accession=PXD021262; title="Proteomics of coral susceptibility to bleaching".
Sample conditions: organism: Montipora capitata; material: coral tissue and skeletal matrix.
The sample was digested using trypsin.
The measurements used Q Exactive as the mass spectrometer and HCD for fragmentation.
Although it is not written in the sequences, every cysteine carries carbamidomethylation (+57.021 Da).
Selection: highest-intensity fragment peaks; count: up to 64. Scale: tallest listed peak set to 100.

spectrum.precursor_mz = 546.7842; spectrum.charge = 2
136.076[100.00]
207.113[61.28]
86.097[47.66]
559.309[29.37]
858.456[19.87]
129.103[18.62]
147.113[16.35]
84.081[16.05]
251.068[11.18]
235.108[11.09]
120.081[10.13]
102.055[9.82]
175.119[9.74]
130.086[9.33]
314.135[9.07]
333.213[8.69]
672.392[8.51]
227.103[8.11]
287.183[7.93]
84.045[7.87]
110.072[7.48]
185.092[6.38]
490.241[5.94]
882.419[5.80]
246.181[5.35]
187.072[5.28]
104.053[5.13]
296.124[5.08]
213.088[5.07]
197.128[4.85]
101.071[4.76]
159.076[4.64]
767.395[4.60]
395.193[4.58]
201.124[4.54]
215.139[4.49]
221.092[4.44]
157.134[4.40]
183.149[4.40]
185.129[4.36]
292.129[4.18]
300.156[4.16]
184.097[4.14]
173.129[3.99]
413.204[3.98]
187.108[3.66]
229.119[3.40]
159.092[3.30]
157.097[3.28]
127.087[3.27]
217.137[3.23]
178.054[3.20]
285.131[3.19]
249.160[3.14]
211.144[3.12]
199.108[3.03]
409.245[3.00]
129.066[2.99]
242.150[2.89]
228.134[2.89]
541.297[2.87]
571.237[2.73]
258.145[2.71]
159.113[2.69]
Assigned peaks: 147.113 [y1], 246.181 [y2], 333.213 [y3], 559.309 [y5], 672.392 [y6], 858.456 [y8], 235.108 [b2], 292.129 [b3], 129.103 [y1-H2O], 130.086 [y1-NH3], 541.297 [y5-H2O], 207.113 [a2], 159.076 [int GE-CO], 159.113 [int SV-CO], 183.149 [int LP-CO], 187.072 [int GE], 187.108 [int SV], 199.108 [int PE-CO], 211.144 [int LP], 221.092 [int YG], 227.103 [int PE], 296.124 [int PES-H2O], 300.156 [int GEL], 314.135 [int PES], 413.204 [int PESV], 84.045 [Imm-E-H2O], 84.081 [Imm-K-NH3], 86.097 [Imm-L/I], 102.055 [Imm-E], 136.076 [Imm-Y]
First choice: AYGELPESVK (confidence 99%)
Mods: none
Elemental formula: C49H77N11O17
Mass error: +3.6 ppm
Share of listed intensity explained: 73%
Bond coverage: 7 of 9
Neutral mass: 1091.554 Da
Stretches of unproven order: A1-Y2, P6-E7